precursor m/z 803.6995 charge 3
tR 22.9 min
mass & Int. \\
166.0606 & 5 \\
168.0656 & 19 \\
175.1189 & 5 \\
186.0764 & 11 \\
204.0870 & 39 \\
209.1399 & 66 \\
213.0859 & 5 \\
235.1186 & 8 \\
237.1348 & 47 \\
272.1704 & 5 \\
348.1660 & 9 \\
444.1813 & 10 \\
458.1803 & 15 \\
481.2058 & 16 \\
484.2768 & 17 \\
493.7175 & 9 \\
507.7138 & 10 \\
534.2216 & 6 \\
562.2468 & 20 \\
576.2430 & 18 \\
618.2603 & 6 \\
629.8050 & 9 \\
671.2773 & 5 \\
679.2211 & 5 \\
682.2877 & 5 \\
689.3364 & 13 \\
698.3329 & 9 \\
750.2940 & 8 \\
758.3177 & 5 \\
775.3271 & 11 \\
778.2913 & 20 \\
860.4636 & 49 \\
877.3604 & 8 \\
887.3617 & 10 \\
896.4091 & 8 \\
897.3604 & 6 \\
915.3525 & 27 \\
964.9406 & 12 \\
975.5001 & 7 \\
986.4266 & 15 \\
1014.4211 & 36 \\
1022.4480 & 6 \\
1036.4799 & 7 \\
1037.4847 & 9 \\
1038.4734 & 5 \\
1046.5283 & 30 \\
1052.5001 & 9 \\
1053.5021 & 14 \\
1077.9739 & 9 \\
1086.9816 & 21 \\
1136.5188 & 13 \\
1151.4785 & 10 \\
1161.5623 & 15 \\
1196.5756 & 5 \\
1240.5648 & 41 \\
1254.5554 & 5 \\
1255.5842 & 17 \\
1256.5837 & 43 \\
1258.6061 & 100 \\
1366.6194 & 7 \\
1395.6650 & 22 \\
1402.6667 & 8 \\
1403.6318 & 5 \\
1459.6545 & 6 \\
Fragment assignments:
y5 484.2768
y8 +GYR 860.4636
y9 +D 975.5001
y10 +A 1046.5283
y11 +D 1161.5623
y12 +P 1258.6061
y12^2 629.8050
y13 +H 1395.6650
y13^2 698.3329
y16^2 +C(+57.02)HV 896.4091
y17^2 +H 964.9406
y18^2 +D 1022.4480
y19^2 +E 1086.9816
y20^2 +V 1136.5188
b2 +HV 237.1348
b4 +ED 481.2058
b5 +H 618.2603
b6 +C(+57.02) 778.2913
b7 +H 915.3525
b7^2 458.1803
b8 +V 1014.4211
b8^2 507.7138
b9 +H 1151.4785
b9^2 576.2430
b11^2 +PD 682.2877
b13^2 +AD 775.3271
y13-18^2 689.3364
y19-18^2 1077.9739
b3-18 348.1660
a2 209.1399
a6 750.2940
a7 887.3617
a8 986.4266
PD internal 213.0859
HP internal 235.1186
HC(+57.02)HV internal 534.2216
Possible sequences: {"HVEDHC(+57.02)HVHPDADGYRPPVAT": 0.99}
Calculated monoisotopic mass: 2408.0716 Da; Explained intensity: 67%; Observed mass: 2408.077 Da; Cleavage: one end was not made by the enzyme; Order taken from the database: G14-R16, P17-T21

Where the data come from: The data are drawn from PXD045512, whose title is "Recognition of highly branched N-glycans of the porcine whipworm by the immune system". Species sampled: Trichuris suis. The digesting enzyme was trypsin. Instrument = Q Exactive.